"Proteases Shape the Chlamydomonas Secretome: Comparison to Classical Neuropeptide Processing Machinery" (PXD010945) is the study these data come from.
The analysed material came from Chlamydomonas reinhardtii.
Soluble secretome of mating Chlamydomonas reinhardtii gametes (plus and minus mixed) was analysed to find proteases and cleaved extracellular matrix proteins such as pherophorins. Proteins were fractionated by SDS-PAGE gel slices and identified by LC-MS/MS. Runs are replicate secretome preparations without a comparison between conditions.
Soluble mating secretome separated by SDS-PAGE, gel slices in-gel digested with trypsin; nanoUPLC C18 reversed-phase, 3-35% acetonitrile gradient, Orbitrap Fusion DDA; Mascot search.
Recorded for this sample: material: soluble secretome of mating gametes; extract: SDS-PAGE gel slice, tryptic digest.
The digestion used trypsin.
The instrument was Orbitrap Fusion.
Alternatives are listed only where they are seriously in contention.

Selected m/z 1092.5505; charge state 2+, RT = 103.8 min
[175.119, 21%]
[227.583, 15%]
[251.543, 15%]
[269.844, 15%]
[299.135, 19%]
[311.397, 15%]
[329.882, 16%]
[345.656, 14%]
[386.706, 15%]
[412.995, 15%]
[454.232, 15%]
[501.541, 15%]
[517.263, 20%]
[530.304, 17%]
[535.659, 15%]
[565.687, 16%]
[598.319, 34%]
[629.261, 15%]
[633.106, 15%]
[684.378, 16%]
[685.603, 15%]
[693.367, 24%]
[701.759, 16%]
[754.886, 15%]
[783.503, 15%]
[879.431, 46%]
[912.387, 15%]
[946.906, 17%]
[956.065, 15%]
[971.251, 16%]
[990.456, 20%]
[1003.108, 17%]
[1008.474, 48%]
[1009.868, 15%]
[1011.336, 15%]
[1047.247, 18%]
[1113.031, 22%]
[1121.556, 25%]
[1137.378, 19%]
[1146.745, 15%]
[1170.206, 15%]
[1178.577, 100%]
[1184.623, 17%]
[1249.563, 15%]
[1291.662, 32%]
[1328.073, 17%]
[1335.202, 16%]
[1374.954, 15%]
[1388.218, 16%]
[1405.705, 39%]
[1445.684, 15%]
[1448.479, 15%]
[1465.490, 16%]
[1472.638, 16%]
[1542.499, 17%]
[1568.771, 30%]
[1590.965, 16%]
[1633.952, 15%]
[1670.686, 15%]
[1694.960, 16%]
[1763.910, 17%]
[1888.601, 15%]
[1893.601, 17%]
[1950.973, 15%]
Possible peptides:
  SLTNTVYNLGLEGEYGNALR, 99%
Mods: none
Chemical formula: C95H150N26O33
Error: +0.3 ppm
Backbone bonds with an ion: 11 of 19
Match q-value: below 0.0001
Protein: Alpha-1,4 glucan phosphorylase (PHOA, Q2VA40)
Measured neutral mass: 2183.086 Da
Order taken from the database: S1-T5, G13-E14, G16-L19
Annotation:
[175.119, 21%] y1
[227.583, 15%] unknown
[251.543, 15%] unknown
[269.844, 15%] unknown
[299.135, 19%] unknown
[311.397, 15%] unknown
[329.882, 16%] unknown
[345.656, 14%] unknown
[386.706, 15%] unknown
[412.995, 15%] unknown
[454.232, 15%] unknown
[501.541, 15%] unknown
[517.263, 20%] b5
[530.304, 17%] y5
[535.659, 15%] unknown
[565.687, 16%] unknown
[598.319, 34%] b6-H2O
[629.261, 15%] unknown
[633.106, 15%] unknown
[684.378, 16%] unknown
[685.603, 15%] unknown
[693.367, 24%] y6
[701.759, 16%] unknown
[754.886, 15%] unknown
[783.503, 15%] unknown
[879.431, 46%] y8
[912.387, 15%] unknown
[946.906, 17%] unknown
[956.065, 15%] unknown
[971.251, 16%] unknown
[990.456, 20%] y9-H2O
[1003.108, 17%] unknown
[1008.474, 48%] y9
[1009.868, 15%] unknown
[1011.336, 15%] unknown
[1047.247, 18%] unknown
[1113.031, 22%] unknown
[1121.556, 25%] y10
[1137.378, 19%] unknown
[1146.745, 15%] unknown
[1170.206, 15%] unknown
[1178.577, 100%] y11
[1184.623, 17%] unknown
[1249.563, 15%] unknown
[1291.662, 32%] y12
[1328.073, 17%] unknown
[1335.202, 16%] unknown
[1374.954, 15%] unknown
[1388.218, 16%] unknown
[1405.705, 39%] y13
[1445.684, 15%] unknown
[1448.479, 15%] unknown
[1465.490, 16%] unknown
[1472.638, 16%] unknown
[1542.499, 17%] unknown
[1568.771, 30%] y14
[1590.965, 16%] unknown
[1633.952, 15%] unknown
[1670.686, 15%] unknown
[1694.960, 16%] unknown
[1763.910, 17%] unknown
[1888.601, 15%] unknown
[1893.601, 17%] unknown
[1950.973, 15%] unknown